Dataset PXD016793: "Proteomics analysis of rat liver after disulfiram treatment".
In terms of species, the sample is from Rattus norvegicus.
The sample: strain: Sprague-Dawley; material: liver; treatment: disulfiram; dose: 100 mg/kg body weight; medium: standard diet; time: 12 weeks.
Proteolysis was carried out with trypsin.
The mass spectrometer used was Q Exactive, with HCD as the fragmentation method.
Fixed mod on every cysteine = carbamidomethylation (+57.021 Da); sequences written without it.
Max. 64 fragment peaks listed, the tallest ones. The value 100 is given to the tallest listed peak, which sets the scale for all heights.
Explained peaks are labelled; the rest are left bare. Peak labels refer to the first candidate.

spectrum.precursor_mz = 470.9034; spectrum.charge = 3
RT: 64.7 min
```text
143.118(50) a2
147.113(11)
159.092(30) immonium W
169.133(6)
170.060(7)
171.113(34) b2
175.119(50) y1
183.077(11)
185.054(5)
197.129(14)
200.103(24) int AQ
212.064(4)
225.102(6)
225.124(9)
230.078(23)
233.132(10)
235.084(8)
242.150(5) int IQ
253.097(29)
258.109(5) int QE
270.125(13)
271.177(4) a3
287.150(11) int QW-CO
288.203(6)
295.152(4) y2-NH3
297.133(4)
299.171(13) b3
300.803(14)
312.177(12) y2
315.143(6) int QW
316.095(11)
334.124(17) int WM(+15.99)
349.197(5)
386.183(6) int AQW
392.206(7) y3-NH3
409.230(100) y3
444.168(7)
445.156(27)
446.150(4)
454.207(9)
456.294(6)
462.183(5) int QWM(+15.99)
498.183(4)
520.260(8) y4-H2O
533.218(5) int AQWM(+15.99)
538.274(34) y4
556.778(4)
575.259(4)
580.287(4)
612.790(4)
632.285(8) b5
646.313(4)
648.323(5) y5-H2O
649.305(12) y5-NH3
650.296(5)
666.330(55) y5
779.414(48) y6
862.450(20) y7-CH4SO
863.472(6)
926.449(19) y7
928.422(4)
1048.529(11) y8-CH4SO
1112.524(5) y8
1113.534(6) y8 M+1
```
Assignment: VAQWM(+15.99)IQEPHR, confident, 99%
Theoretical neutral mass: 1409.6874 Da; Error: +0.7 ppm; Explained intensity: 68%; Bond coverage: 9 of 10; From protein: Adenosine kinase (Adk, Q64640); Protein's organism: Rattus norvegicus; Observed mass: 1409.688 Da; Residues whose order the peaks leave open: V1-A2